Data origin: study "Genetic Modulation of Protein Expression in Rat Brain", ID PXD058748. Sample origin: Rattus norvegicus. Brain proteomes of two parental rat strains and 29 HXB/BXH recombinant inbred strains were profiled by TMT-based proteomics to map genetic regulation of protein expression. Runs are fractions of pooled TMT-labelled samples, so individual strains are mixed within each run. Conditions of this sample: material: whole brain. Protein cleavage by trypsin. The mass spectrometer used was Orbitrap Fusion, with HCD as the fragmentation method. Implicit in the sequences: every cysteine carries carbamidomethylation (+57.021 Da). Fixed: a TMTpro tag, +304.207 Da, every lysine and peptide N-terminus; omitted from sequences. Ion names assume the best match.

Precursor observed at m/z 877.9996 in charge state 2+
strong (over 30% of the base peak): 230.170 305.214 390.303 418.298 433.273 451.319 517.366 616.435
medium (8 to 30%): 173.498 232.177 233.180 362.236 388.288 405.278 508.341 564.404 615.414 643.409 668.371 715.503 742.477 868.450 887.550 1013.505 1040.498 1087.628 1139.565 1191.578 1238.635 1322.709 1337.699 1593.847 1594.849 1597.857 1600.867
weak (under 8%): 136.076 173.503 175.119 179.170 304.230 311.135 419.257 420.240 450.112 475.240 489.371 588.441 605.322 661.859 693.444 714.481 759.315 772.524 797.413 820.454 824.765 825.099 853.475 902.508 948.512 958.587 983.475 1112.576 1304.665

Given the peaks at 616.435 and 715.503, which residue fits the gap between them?
For a gap of 99.068, the match is valine (V), with residue mass 99.068.

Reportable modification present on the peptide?
No.

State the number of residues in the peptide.
It contains 11 residues.

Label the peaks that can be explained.
305.21 → tag ion
390.30 → a1
418.30 → b1
451.32 → y1
489.37 → a2
508.34 → y2
517.37 → b2
588.44 → a3
616.44 → b3
668.37 → y3
715.50 → b4
772.52 → b5
797.41 → y4
868.45 → y5
887.55 → b6
958.59 → b7
983.48 → y6
1040.50 → y7
1087.63 → b8
1139.57 → y8
1238.64 → y9
1337.70 → y10

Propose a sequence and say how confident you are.
IVVVGDAECGK, confident

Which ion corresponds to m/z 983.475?
m/z 983.475 is due to y6, that is, the last 6 residues (DAECGK), charge 1+.